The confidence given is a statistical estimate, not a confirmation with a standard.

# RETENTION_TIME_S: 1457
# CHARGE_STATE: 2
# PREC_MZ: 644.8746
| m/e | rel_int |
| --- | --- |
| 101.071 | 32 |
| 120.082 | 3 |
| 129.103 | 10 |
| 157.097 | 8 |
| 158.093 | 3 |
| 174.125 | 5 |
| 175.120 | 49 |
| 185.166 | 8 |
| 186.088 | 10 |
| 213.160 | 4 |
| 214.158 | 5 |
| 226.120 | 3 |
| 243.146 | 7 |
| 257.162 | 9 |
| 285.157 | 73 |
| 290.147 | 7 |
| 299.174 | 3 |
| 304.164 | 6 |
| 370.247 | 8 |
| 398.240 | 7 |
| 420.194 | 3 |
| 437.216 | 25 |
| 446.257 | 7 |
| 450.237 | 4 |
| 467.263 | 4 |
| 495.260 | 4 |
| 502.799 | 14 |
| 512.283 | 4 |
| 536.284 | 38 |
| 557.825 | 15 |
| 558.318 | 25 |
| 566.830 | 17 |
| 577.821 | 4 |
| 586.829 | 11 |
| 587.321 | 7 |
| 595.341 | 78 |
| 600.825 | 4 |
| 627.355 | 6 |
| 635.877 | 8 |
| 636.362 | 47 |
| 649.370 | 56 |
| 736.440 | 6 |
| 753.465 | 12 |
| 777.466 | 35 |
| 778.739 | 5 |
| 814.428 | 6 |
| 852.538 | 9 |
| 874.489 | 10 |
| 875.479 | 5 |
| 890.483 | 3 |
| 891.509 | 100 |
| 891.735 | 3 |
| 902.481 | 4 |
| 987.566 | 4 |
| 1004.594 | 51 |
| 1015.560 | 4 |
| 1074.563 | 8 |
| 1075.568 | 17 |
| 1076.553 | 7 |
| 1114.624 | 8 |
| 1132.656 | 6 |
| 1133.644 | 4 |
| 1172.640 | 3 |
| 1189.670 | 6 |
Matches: {"VGQINKLVFDR": "very high"}
Modified residues: none
Elemental formula: C58H97N17O16
Precursor error: +3.7 ppm
Explained intensity: 86%
Cleavages seen: 10 of 10
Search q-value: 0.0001
Measured neutral mass: 1287.735 Da
Stretches of unproven order: none
Ion assignments: {"101.071": "imm Q", "120.082": "imm F", "129.103": "a2", "157.097": "b2", "158.093": "y1-NH3", "175.120": "y1", "185.166": "internal LV-CO", "186.088": "internal GQ", "213.160": "internal LV", "243.146": "internal NK", "257.162": "a3", "285.157": "b3", "290.147": "y2", "299.174": "internal GQI", "370.247": "a4", "398.240": "b4", "420.194": "y3-NH3", "437.216": "y3", "446.257": "y7 2+", "495.260": "b5-NH3", "502.799": "y8 2+", "512.283": "b5", "536.284": "y4", "558.318": "y9-NH3 2+", "566.830": "y9 2+", "586.829": "y10-NH3 2+", "595.341": "y10 2+", "636.362": "p-NH3 2+", "649.370": "y5", "736.440": "b7-NH3", "753.465": "b7", "777.466": "y6", "852.538": "b8", "874.489": "y7-NH3", "891.509": "y7", "987.566": "y8-NH3", "1004.594": "y8", "1114.624": "b10", "1132.656": "y9", "1172.640": "y10-NH3", "1189.670": "y10"}

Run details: Species of origin: Desulfofundulus sp. TPOSR. The sample: strain: TPOSR (DSM 110707); genome: GCF_011393055.1; material: cells; treatment: lactate (20 mM) as electron donor; time: mid-exponential phase. Protease for the digest: trypsin. Data were collected with HCD fragmentation on Orbitrap Exploris 480.